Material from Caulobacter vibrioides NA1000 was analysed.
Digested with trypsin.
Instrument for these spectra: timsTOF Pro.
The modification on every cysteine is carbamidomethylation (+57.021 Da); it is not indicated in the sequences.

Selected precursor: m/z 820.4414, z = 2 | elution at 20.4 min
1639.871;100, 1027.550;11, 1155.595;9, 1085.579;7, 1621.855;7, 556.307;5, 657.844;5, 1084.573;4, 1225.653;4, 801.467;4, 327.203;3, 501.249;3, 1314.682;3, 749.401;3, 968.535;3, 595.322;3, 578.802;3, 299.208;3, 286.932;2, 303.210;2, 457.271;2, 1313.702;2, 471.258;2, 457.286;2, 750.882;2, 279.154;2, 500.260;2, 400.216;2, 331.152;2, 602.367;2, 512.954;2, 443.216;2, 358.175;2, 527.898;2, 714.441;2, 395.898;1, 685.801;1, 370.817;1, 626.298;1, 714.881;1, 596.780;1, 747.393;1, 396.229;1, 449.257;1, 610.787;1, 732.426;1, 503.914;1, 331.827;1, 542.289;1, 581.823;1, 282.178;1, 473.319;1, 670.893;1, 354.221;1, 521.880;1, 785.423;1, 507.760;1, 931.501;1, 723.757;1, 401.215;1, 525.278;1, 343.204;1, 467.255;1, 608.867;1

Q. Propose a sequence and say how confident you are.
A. AAALSAAGPEAQEAVRK, 99%

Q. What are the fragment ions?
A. 299.208 is a4, 303.210 is y2, 327.203 is b4, 396.229 is b5-H2O, 467.255 is b6-H2O, 473.319 is y4, 556.307 is b7, 595.322 is b8-H2O, 602.367 is y5, 747.393 is b16^2, 749.401 is y15^2, 801.467 is y7, 1027.550 is y9, 1084.573 is y10, 1155.595 is y11, 1313.702 is y13, 1639.871 is precursor

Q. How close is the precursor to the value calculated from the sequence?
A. The calculated m/z comes out at 820.4417, for an error of -0.4 ppm.

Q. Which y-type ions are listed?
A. y2, y4, y5, y7, y9, y10, y11, y13 and y15.